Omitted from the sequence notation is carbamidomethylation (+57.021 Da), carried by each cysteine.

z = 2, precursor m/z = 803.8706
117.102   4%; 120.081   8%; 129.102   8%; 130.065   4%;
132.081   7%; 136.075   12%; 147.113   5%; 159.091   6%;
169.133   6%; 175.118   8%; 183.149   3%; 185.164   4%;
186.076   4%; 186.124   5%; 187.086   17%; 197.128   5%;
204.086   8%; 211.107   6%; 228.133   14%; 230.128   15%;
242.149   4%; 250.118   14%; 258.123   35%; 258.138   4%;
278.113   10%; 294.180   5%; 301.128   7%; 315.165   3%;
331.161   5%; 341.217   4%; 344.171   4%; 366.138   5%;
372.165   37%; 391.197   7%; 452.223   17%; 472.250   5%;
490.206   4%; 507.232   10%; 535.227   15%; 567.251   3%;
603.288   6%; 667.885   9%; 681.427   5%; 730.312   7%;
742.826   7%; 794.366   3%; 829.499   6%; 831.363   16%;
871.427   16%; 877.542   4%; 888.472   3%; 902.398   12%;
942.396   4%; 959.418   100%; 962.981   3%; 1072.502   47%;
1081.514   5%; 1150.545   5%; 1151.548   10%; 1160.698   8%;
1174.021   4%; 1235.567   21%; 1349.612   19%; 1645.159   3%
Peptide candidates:
- AWNYIGATYDYNR (secure)
Chemical formula: C74H99N19O22 | Theoretical neutral mass: 1605.7212 Da | Bonds covered: 10 of 12 | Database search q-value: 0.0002 | Measured neutral mass: 1605.727 Da | Residues the ladder does not order: A1-W2, Y11-N12
Ion assignments:
m/z 175.118: y(1)+
m/z 452.223: y(3)+
m/z 567.251: y(4)+
m/z 730.312: y(5)+
m/z 831.363: y(6)+
m/z 902.398: y(7)+
m/z 959.418: y(8)+
m/z 1072.502: y(9)+
m/z 1235.567: y(10)+
m/z 1349.612: y(11)+
m/z 258.123: b(2)+
m/z 372.165: b(3)+
m/z 535.227: b(4)+
m/z 942.396: y(8)-NH3+
m/z 230.128: a(2)+
m/z 344.171: a(3)+
m/z 507.232: a(4)+
m/z 242.149: internal-IGA
m/z 250.118: internal-NY-CO
m/z 278.113: internal-NY
m/z 301.128: internal-WN
m/z 391.197: internal-NYI
m/z 136.075: Y immonium
m/z 159.091: W immonium

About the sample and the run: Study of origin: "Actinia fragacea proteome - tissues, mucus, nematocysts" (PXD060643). The sample derives from Actinia fragacea. Recorded for this sample: material: nematocysts; extract: SDT buffer protein extract, trypsin digest. The digestion used trypsin. Acquired on Q Exactive HF.